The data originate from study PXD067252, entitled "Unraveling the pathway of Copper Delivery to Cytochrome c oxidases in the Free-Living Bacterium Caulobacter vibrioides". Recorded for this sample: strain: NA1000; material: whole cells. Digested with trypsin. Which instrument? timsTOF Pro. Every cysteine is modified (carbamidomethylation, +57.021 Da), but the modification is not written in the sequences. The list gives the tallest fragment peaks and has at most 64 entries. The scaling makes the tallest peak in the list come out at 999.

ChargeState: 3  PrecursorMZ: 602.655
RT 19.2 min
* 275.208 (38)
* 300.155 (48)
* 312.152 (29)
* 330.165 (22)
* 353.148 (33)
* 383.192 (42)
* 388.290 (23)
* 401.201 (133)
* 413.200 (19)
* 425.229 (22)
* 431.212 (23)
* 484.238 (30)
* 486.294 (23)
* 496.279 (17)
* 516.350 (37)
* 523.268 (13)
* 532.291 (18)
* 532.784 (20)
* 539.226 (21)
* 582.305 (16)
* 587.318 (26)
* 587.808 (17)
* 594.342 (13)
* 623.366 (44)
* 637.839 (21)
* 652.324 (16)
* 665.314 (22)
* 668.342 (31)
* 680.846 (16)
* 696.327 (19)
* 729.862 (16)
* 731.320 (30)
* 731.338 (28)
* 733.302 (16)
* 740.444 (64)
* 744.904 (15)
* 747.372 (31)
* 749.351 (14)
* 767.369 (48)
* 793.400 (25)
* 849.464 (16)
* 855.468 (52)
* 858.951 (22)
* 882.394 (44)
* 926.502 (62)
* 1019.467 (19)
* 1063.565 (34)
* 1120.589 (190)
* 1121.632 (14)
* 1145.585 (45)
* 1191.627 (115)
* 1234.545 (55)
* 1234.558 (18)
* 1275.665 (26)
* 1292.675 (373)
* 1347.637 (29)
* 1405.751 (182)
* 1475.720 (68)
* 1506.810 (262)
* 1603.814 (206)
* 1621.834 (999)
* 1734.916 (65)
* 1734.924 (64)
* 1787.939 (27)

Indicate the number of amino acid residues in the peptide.
17 residues.

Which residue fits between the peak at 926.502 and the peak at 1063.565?
Observed 137.063, residue mass 137.059, matched to histidine (H).

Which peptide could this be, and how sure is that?
AIDTITAGHADSHQLKK
How sure: 99%

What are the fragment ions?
{"275.21": "y2+", "300.16": "b3+", "330.17": "int(IDT)", "383.19": "b4-H2O+", "388.29": "y3+", "401.20": "b4+", "431.21": "int(DTIT)", "496.28": "b5-H2O+", "516.35": "y4+", "532.29": "y9++", "587.32": "y11-H2O++", "587.81": "y11-NH3++", "637.84": "y12-H2O++", "740.44": "y6+", "744.90": "y14-H2O++", "855.47": "y7+", "858.95": "y16-H2O++", "926.50": "y8+", "1063.57": "y9+", "1120.59": "y10+", "1191.63": "y11+", "1292.68": "y12+", "1405.75": "y13+", "1506.81": "y14+", "1603.81": "y15-H2O+", "1621.83": "y15+", "1734.92": "y16+"}

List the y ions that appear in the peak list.
y2, y3, y4, y6, y7, y8, y9, y10, y11, y12, y13, y14, y15 and y16.

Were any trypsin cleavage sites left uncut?
1, on the C-terminal side of K16.